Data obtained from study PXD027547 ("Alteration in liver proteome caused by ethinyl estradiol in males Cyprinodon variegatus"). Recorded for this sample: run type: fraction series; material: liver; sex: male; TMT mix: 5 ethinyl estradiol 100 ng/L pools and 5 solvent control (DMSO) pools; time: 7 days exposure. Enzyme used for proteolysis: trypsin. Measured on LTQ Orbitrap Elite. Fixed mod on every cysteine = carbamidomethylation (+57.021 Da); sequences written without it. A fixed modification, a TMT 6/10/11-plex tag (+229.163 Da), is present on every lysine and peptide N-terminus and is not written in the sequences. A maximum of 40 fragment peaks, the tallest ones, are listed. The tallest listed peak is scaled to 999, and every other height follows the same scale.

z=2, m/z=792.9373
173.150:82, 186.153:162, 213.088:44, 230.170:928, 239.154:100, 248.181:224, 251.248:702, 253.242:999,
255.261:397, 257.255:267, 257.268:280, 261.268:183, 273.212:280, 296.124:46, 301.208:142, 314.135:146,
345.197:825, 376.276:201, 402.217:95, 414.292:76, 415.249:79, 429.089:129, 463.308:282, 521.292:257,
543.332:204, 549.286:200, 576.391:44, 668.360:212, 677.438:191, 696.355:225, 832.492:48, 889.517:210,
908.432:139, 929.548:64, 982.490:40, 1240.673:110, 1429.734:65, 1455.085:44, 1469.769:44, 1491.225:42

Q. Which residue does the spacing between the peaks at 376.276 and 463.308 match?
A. Gap of 87.032 observed, consistent with residue mass 87.032 for serine (S).

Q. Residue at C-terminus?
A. Lysine [K].

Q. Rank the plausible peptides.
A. N[Deamidated]GFFPDTISK
Match confidence: almost certain, 99%

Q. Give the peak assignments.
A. whole tag (230.17); internal PDT-18 (296.12); internal PDT (314.14); b1 (345.20); y1 (376.28); b2 (402.22); y2 (463.31); a3 (521.29); b3 (549.29); y3 (576.39); a4 (668.36); y4 (677.44); b4 (696.36); y6 (889.52); b6 (908.43); y9 (1240.67)

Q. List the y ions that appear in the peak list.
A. y1, y2, y3, y4, y6 and y9.

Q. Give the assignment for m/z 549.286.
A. The peak at m/z 549.286 comes from b3, that is, the first 3 residues (NGF), charge 1+.

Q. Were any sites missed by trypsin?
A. Zero.

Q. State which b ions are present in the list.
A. b1, b2, b3, b4 and b6.